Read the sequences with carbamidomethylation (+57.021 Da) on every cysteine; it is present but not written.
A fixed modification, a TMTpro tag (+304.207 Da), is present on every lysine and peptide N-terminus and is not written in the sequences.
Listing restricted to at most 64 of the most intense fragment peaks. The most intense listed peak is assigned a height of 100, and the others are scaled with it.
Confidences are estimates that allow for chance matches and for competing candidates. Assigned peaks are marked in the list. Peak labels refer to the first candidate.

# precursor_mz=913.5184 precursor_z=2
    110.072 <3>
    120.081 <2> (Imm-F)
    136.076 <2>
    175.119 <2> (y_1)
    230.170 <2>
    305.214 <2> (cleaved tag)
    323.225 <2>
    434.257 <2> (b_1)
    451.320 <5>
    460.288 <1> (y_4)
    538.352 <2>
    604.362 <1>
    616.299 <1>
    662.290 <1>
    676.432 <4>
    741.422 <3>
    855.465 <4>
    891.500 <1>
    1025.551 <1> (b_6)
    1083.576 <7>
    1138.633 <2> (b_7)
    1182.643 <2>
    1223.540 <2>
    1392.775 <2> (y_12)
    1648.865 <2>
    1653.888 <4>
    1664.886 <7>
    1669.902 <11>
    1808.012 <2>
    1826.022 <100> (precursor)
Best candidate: EFTTELIVESVVR
ID confidence: fairly high, 90%
Theoretical neutral mass: 1825.0158 Da; Share of listed intensity explained: 63%; Backbone bonds with an ion: 5 of 12; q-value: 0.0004; Protein match: Coiled-coil domain-containing protein 22 (CCDC22, A0A9F2KUU5); Organism: Python bivittatus

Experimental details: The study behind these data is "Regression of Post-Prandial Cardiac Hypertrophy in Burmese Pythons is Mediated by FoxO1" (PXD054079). Source organism: Python bivittatus. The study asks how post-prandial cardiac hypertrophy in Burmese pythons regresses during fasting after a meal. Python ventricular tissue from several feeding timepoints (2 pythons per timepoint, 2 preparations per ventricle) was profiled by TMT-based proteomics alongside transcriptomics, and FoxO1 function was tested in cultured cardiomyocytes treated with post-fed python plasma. Recorded for this sample: material: heart ventricle tissue; mixed: pooled feeding timepoints (TMT multiplex). The digestion used trypsin. MS instrument: Q Exactive HF-X. Peaks come from MaxQuant's processed lists, in which most multiply charged fragments are given as 1+.